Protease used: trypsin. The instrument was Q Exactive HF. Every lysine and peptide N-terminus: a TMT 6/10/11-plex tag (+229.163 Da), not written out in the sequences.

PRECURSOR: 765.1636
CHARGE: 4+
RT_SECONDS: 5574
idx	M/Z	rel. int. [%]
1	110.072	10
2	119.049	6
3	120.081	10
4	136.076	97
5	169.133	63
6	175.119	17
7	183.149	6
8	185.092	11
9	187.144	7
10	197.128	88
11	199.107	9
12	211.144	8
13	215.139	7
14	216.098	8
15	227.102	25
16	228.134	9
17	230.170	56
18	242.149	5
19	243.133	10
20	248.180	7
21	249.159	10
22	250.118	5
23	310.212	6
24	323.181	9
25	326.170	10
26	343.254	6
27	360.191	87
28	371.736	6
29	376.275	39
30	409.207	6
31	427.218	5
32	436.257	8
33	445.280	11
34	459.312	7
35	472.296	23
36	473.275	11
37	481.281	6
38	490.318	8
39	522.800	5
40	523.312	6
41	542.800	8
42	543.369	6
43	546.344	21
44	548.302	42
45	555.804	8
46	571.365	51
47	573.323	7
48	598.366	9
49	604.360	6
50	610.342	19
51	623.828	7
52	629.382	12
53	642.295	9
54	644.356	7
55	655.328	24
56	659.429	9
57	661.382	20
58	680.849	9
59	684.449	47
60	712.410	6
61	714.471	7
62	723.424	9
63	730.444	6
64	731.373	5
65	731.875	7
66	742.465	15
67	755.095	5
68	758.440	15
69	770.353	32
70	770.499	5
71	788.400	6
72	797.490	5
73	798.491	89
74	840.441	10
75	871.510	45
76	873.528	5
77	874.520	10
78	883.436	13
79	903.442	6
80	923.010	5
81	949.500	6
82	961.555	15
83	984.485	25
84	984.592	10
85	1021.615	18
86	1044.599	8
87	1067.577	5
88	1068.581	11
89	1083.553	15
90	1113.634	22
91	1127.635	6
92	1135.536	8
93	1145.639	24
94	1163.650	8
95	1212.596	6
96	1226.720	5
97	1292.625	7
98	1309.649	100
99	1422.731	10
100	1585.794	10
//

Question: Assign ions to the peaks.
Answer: 110.072 (immonium H); 136.076 (immonium Y); 175.119 (y1); 230.170 (tag ion); 242.149 (internal-IGA); 310.212 (internal-IPV); 326.170 (internal-PEV); 343.254 (b1); 360.191 (internal-PVY); 427.218 (internal-PEVT); 472.296 (b2); 473.275 (internal-IPVY); 543.369 (a3); 571.365 (b3); 642.295 (y5); 655.328 (y12++); 684.449 (b4); 770.353 (y7); 770.499 (a5); 798.491 (b5); 883.436 (y8); 961.555 (b6); 984.485 (y9); 1044.599 (b7-H2O); 1083.553 (y10); 1145.639 (b8-H2O); 1163.650 (b8); 1212.596 (y11); 1292.625 (y12-NH3); 1309.649 (y12); 1422.731 (y13); 1585.794 (y14)

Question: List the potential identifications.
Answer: LEVLNYTTIPVYLPEVTIGAHQSDR [very high, 99%]

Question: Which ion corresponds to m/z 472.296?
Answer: You are looking at b2 at m/z 472.296, which corresponds to the first 2 residues (LE), charge 1+.